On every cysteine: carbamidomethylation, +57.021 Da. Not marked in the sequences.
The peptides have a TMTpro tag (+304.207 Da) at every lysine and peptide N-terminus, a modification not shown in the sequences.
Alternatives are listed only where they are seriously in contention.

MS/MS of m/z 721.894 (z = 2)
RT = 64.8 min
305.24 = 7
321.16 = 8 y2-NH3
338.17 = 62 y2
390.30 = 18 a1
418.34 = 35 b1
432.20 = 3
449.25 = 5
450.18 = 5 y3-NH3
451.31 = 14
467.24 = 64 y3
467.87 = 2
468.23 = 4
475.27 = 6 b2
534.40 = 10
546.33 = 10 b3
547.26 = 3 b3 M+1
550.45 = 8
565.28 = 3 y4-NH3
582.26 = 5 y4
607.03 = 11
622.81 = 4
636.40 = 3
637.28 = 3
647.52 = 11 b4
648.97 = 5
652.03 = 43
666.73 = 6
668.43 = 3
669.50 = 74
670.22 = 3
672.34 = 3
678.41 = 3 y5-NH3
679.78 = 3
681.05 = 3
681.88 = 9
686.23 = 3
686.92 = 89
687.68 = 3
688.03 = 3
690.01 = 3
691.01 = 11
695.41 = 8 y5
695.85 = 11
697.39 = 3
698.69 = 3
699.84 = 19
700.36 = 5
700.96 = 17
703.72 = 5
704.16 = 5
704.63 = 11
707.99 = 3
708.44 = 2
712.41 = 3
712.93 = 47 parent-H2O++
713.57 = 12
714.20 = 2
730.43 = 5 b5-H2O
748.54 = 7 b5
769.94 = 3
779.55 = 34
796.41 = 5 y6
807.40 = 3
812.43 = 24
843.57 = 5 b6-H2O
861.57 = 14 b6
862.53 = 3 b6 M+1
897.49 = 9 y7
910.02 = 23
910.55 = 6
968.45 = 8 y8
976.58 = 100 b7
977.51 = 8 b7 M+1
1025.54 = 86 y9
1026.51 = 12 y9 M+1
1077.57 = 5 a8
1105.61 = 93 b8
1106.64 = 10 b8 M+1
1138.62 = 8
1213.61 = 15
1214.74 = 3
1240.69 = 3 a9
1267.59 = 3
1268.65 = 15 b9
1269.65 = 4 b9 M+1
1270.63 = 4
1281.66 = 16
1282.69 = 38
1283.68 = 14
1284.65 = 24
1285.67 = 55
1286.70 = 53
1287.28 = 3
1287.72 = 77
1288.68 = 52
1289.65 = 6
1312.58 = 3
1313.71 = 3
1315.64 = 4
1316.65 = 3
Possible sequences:
1. IGATTLDEYR [confident, 99%]
Elemental formula: C57[13C]7H104N14[15N]2O21 | Calculated monoisotopic mass: 1441.7737 Da | Share of listed intensity explained: 43% | Backbone bonds with an ion: 9 of 9 | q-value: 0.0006 | Neutral mass: 1441.773 Da

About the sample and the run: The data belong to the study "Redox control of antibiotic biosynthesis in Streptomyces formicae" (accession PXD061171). Biological source: Streptomyces formicae. Sample conditions: material: whole-cell biomass; medium: SFM agar; time: 5 days growth. The peptides come from proteins digested with trypsin. Instrument and fragmentation method: Orbitrap Eclipse, CID. MS2 resolution: low (0.5 m/z tolerance).